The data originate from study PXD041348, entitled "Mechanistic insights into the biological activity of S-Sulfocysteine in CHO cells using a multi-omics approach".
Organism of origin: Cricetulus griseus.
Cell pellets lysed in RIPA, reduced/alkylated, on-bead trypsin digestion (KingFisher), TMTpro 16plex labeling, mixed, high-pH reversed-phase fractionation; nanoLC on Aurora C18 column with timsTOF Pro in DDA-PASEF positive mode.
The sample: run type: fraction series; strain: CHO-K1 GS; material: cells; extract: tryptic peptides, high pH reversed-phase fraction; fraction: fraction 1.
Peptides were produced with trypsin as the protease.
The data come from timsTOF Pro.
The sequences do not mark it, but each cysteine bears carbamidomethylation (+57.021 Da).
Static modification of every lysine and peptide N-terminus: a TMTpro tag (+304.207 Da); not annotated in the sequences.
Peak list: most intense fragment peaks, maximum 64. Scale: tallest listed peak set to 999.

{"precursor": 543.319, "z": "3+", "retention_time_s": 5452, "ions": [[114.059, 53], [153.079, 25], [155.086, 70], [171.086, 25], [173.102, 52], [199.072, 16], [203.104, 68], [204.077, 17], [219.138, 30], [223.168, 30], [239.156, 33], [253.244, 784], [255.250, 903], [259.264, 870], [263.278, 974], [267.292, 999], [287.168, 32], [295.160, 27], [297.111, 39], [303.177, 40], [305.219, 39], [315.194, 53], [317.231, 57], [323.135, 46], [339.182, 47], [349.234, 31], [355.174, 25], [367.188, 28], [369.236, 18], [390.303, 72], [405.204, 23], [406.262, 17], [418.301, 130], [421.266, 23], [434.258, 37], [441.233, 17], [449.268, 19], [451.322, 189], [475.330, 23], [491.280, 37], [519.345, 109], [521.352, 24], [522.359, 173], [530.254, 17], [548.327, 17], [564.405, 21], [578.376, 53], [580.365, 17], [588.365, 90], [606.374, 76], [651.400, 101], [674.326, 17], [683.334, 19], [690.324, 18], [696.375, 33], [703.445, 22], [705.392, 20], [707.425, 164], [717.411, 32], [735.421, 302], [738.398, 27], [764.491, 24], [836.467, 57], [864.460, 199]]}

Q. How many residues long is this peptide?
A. The peptide has 9 residues.

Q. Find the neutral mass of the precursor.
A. The neutral mass is 1626.935 Da, from (m/z − 1.00728) × 3.

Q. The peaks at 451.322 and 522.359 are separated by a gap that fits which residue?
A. gap=71.037; residue=alanine (A); residue mass=71.037

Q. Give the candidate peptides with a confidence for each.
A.
1. LTSEEIEAK, 99%

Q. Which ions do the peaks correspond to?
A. 390.303 -> a(1) | 418.301 -> b(1) | 451.322 -> y(1) | 519.345 -> b(2) | 522.359 -> y(2) | 578.376 -> a(3) | 588.365 -> b(3)-18 | 606.374 -> b(3) | 651.400 -> y(3) | 707.425 -> a(4) | 717.411 -> b(4)-18 | 735.421 -> b(4) | 764.491 -> y(4) | 836.467 -> a(5) | 864.460 -> b(5)

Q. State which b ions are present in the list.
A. b1, b2, b3, b4 and b5.

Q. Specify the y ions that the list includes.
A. y1, y2, y3 and y4.

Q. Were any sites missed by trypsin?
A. None.

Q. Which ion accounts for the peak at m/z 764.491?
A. m/z 764.491 is y(4): the last 4 residues (IEAK), charge 1+.